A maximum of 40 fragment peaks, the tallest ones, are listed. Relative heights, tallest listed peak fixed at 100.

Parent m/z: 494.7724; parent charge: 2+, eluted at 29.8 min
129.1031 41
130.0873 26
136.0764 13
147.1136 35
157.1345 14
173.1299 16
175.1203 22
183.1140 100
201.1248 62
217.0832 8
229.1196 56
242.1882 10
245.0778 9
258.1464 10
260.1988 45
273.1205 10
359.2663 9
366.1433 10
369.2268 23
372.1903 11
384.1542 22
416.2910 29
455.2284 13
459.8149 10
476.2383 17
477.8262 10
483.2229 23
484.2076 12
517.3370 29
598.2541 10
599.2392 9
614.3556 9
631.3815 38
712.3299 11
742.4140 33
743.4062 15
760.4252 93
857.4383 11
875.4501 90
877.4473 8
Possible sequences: {"LDENTGVIK": "99%"}
PTMs: none | Elemental formula: C42H73N11O16 | Calculated monoisotopic mass: 987.5237 Da | Explained intensity: 65% | Backbone bonds with an ion: 8 of 8 | Measured neutral mass: 987.530 Da | Residues the ladder does not order: none
Peak identities:
129.1031 41 y1-H2O
130.0873 26 y1-NH3
136.0764 13 ?
147.1136 35 y1
157.1345 14 ?
173.1299 16 ?
175.1203 22 ?
183.1140 100 ?
201.1248 62 a2
217.0832 8 int DE-CO
229.1196 56 b2
242.1882 10 y2-H2O
245.0778 9 int DE
258.1464 10 int TGV
260.1988 45 y2
273.1205 10 int NTG
359.2663 9 y3
366.1433 10 ?
369.2268 23 ?
372.1903 11 int NTGV
384.1542 22 ?
416.2910 29 y4
455.2284 13 ?
459.8149 10 ?
476.2383 17 ?
477.8262 10 ?
483.2229 23 ?
484.2076 12 ?
517.3370 29 y5
598.2541 10 ?
599.2392 9 ?
614.3556 9 y6-NH3
631.3815 38 y6
712.3299 11 ?
742.4140 33 y7-H2O
743.4062 15 ?
760.4252 93 y7
857.4383 11 y8-H2O
875.4501 90 y8
877.4473 8 ?

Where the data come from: The sample was sourced from Homo sapiens. Ions fragmented via HCD.